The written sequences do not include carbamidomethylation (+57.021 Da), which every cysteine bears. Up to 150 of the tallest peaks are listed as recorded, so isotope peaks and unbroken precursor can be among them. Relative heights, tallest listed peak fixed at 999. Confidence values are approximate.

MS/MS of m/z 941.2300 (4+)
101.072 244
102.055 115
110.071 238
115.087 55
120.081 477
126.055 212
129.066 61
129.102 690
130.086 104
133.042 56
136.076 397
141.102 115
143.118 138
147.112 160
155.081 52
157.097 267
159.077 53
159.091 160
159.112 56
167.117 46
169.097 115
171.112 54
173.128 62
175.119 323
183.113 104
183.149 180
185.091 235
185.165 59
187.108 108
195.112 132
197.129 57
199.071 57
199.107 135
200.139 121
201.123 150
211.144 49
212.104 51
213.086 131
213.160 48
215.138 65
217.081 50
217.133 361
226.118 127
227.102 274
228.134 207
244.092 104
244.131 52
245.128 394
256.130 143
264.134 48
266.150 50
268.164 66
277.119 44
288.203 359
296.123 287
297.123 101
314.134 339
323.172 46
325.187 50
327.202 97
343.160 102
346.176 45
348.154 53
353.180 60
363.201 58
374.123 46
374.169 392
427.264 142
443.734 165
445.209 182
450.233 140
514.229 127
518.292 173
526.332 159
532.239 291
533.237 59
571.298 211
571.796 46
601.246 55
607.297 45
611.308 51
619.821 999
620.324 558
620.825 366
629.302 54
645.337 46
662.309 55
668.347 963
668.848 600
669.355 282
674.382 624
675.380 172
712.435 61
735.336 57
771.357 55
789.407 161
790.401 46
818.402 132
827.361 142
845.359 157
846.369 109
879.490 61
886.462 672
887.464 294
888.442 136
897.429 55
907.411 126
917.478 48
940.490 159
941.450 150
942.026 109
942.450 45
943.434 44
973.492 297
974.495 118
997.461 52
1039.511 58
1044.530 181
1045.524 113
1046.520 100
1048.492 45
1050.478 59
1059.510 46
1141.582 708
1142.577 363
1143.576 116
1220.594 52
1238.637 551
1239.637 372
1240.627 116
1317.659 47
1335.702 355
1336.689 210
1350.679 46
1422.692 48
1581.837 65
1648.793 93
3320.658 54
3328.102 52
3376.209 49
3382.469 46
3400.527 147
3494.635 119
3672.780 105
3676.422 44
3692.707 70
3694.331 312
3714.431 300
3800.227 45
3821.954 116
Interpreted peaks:
- 175.12: y1
- 288.20: y2
- 518.29: y4
- 674.38: y6
- 789.41: y7
- 886.46: y8
- 443.73: y8(2+)
- 973.49: y9
- 1044.53: y10
- 1141.58: y11
- 571.30: y11(2+)
- 1238.64: y12
- 619.82: y12(2+)
- 668.35: y13(2+)
- 200.14: b2
- 427.26: b4
- 526.33: b5
- 712.44: b7
- 1581.84: b15
- 611.31: y12-NH3(2+)
- 183.11: b2-NH3
- 1350.68: b26-NH3(2+)
- 129.10: internal VG-CO
- 141.10: internal PA-CO
- 143.12: internal GL-CO
- 157.10: internal VG
- 159.08: internal AS
- 159.11: internal VS-CO
- 167.12: internal PP-CO
- 169.10: internal PA
- 171.11: internal GL
- 173.13: internal VT-CO
- 183.15: internal LP-CO
- 185.09: internal SP
- 187.11: internal VS
- 195.11: internal PP
- 199.07: internal ES-H2O
- 199.11: internal PE-CO
- 201.12: internal VT
- 211.14: internal LP
- 213.09: internal PD
- 217.08: internal ES
- 217.13: internal PF-CO
- 227.10: internal PE
- 228.13: internal QV
- 244.09: internal QD
- 245.13: internal PF
- 256.13: internal ASP
- 266.15: internal PPA
- 268.16: internal GLP
- 277.12: internal FE
- 296.12: internal SPE-H2O
- 314.13: internal SPE
- 327.20: internal QVV
- 343.16: internal VQD
- 348.15: internal FEA
- 353.18: internal PPAS
- 363.20: internal PPPA
- 374.17: internal PFE
- 445.21: internal PFEA
- 450.23: internal PPPAS
- 532.24: internal PFEAS
- 101.07: immonium Q
- 102.06: immonium E
- 120.08: immonium F
- 297.12: internal SPE-H2O+i
- 533.24: internal PFEAS+i
- 571.80: y11(2+)+i
- 620.32: y12(2+)+i
- 620.83: y12(2+)+2i
- 668.85: y13(2+)+i
- 669.36: y13(2+)+2i
- 675.38: y6+i
- 887.46: y8+i
- 974.50: y9+i
- 1045.52: y10+i
- 1046.52: y10+2i
- 1142.58: y11+i
- 1143.58: y11+2i
- 1239.64: y12+i
Peptide matches: {"AKQVVSVVQDEEVGLPFEASPESPPPASPDGVTEIR isolated at M+1": "90%"}
PTMs: none
Formula: C165H262N42O58
Calculated monoisotopic mass: 3759.8843 Da
Explained intensity: 73%
Bonds covered: 16 of 35
Protein's organism: Homo sapiens
Measured neutral mass: 3760.891 Da (M+1 peak)
Order taken from the database: A1-K2, Q3-V4, S6-V7, V8-L15, P16-S23, G31-V32, T33-E34

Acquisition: The sample was sourced from Homo sapiens. Experimental condition: strain: ZR-75-1; material: cultured breast cancer cells; health: breast carcinoma cell line; method: label-free LC-MS/MS, Q Exactive. Proteolysis was carried out with trypsin. The experiment used HCD for fragmentation.